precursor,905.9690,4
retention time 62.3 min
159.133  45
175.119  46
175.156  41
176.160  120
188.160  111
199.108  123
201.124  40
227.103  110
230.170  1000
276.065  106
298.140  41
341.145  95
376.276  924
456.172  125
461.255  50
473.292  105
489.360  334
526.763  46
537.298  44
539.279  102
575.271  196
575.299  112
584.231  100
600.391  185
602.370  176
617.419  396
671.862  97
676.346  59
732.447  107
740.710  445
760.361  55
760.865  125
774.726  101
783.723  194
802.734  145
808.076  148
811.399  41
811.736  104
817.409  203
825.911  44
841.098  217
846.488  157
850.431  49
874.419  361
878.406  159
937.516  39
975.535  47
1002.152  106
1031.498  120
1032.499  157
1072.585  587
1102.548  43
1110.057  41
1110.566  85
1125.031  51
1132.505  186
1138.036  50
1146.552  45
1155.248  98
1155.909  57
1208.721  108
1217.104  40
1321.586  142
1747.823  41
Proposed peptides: {"(tmt)-GSSNTSDRDLAGELDK(tmt)DETVPENDQIK(tmt)": "high"}
Theoretical neutral mass: 3619.8422 Da
Intensity explained: 71%
Backbone bonds with an ion: 17 of 26
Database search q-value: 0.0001
Protein: A-kinase anchor protein 1, mitochondrial (Akap1, O08715)
Species: Mus musculus
Order not fixed by the main ion series: G1-S3, S6-D7, R8-D9, L10-E13, L14-D15, K16-D17
Assignments:
159.133  45 unassigned
175.119  46 unassigned
175.156  41 unassigned
176.160  120 unassigned
188.160  111 unassigned
199.108  123 internal PE-CO
201.124  40 internal TV
227.103  110 internal PE
230.170  1000 intact tag
276.065  106 unassigned
298.140  41 unassigned
341.145  95 internal PEN
376.276  924 y1
456.172  125 internal PEND
461.255  50 b3
473.292  105 internal DK(tmt)
489.360  334 y2
526.763  46 unassigned
537.298  44 unassigned
539.279  102 unassigned
575.271  196 b9(2+)
575.299  112 b4
584.231  100 internal PENDQ
600.391  185 y3-NH3
602.370  176 unassigned
617.419  396 y3
671.862  97 unassigned
676.346  59 b5
732.447  107 y4
740.710  445 b17(3+)
760.361  55 b13(2+)
760.865  125 unassigned
774.726  101 unassigned
783.723  194 b18(3+)
802.734  145 unassigned
808.076  148 unassigned
811.399  41 unassigned
811.736  104 unassigned
817.409  203 b19(3+)
825.911  44 unassigned
841.098  217 unassigned
846.488  157 y5
850.431  49 b20(3+)
874.419  361 b15(2+)
878.406  159 b7
937.516  39 y12(2+)
975.535  47 y6
1002.152  106 b24(3+)
1031.498  120 unassigned
1032.499  157 unassigned
1072.585  587 y7
1102.548  43 unassigned
1110.057  41 unassigned
1110.566  85 b17(2+)
1125.031  51 unassigned
1132.505  186 b9-NH3
1138.036  50 unassigned
1146.552  45 unassigned
1155.248  98 unassigned
1155.909  57 unassigned
1208.721  108 unassigned
1217.104  40 b19-NH3(2+)
1321.586  142 unassigned
1747.823  41 b15

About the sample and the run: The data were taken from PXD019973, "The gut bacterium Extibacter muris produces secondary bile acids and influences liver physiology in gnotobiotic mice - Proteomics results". The sample under study is from Mus musculus. Proteins were digested with trypsin. For these measurements the instrument was Q Exactive HF.